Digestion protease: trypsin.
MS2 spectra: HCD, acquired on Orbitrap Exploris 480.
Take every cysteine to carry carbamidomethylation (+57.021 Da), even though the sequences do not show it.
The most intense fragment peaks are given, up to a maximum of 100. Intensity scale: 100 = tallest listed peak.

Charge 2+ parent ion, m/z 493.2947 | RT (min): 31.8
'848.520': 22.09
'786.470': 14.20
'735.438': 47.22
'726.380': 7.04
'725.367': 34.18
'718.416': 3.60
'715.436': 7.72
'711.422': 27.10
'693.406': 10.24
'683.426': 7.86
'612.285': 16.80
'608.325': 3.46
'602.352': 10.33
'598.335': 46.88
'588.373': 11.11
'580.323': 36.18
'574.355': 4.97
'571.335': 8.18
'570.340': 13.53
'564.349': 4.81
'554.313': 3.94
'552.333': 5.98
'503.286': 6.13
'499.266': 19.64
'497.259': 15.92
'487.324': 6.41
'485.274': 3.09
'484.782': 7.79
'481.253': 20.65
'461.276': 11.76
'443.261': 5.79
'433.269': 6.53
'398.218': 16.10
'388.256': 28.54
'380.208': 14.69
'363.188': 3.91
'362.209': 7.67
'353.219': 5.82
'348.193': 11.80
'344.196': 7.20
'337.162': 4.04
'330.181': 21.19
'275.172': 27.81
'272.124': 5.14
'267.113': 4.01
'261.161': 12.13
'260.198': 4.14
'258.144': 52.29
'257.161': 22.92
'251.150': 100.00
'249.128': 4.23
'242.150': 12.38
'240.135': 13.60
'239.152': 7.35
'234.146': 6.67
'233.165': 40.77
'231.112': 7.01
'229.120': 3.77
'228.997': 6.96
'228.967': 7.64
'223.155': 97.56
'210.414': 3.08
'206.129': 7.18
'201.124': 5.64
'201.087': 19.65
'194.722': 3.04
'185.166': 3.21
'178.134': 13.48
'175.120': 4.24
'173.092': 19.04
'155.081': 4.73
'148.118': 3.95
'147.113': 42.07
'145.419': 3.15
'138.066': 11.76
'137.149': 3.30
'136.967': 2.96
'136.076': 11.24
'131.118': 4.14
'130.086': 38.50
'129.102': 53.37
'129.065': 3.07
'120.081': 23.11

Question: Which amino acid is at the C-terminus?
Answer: Residue: lysine (K).

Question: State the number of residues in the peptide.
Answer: 8 residues in total.

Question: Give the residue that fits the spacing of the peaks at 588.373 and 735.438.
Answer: Between the peaks lies a gap of 147.065, matching phenylalanine (F), for which the residue mass is 147.068.

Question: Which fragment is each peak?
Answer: y1 (147.113), y3 (362.209), y5 (588.373), y6 (735.438), y7 (848.520), b2 (251.150), b3 (398.218), y1-H2O (129.102), y1-NH3 (130.086), y3-H2O (344.196), y5-NH3 (571.335), y6-NH3 (718.416), b3-H2O (380.208), a2 (223.155), p-NH3++ (484.782), internal-IFLI (487.324), imm(F) (120.081), y1 isotope (148.118)

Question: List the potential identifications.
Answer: HIFLINTK
Reliability: 98%

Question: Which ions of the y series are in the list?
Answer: y1, y3, y5, y6 and y7.